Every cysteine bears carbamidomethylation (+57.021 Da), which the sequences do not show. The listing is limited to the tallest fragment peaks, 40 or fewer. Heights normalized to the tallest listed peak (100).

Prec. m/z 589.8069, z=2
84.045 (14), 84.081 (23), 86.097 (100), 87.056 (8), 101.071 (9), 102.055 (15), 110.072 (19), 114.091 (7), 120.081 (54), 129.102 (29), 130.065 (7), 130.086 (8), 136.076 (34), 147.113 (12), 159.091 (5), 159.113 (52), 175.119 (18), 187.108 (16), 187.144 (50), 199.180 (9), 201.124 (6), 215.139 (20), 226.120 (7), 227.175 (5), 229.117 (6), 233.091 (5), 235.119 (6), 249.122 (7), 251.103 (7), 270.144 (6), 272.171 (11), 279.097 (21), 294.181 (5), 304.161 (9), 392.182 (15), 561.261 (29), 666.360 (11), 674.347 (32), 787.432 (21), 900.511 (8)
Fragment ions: 175.119 (y(1)), 304.161 (y(2)), 561.261 (y(5)), 674.347 (y(6)), 787.432 (y(7)), 900.511 (y(8)), 279.097 (b(2)), 392.182 (b(3)), 251.103 (a(2)), 199.180 (int(IL-CO)), 201.124 (int(DI-CO)), 227.175 (int(IL)), 229.117 (int(DI)), 84.045 (imm E-H2O), 86.097 (imm L/I), 102.055 (imm E), 136.076 (imm Y)
Rank 1: YDILLGAEER (99%)
Formula: C52H83N13O18
Monoisotopic mass: 1177.5979 Da
Precursor error: +1.1 ppm
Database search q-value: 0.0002
Protein match: Staphylococcal nuclease domain-containing protein 1 (DPMN_051193, A0A9D4CJC2)
Taxon: Dreissena polymorpha

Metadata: Species: Dreissena polymorpha. The digesting enzyme was trypsin. Instrument of acquisition: Q Exactive.